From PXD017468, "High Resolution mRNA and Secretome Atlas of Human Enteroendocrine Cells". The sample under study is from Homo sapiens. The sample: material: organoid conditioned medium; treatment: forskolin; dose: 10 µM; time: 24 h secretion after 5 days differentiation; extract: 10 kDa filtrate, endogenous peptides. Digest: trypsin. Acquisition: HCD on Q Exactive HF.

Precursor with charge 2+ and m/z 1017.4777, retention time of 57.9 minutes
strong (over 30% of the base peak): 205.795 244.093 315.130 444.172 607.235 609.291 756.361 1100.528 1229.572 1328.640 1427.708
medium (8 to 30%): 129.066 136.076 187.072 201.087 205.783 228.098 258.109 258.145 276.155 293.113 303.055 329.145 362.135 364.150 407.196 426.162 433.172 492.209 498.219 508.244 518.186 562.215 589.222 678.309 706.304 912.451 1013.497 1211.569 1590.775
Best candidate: DAGAEYVVESTGVFTTMEK
Match confidence: very strong, 99%
Molecular formula: C88H136N20O33S
Matched intensity: 81%
Bonds covered: 15 of 18
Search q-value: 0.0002
From protein: Glyceraldehyde-3-phosphate dehydrogenase (GAPDH, P04406)
Location: 89-107
Protein's organism: Homo sapiens
Neutral mass: 2032.941 Da
Stretches of unproven order: D1-A2, G12-V13, E18-K19
Annotation:
y2 +EK	276.155
y3 +M	407.196
y4 +T	508.244
y5 +T	609.291
y6 +F	756.361
y8 +GV	912.451
y9 +T	1013.497
y10 +S	1100.528
y11 +E	1229.572
y12 +V	1328.640
y13 +V	1427.708
y14 +Y	1590.775
b2 +DA	187.072
b3 +G	244.093
b4 +A	315.130
b5 +E	444.172
b6 +Y	607.235
b7 +V	706.304
y2-H2O	258.145
y11-H2O	1211.569
b5-H2O	426.162
b6-H2O	589.222
a7	678.309
int AG	129.066
int AE	201.087
int GAE	258.109
int EY	293.113
int AGAE	329.145
int TME	362.135
int AEY	364.150
immonium Y	136.076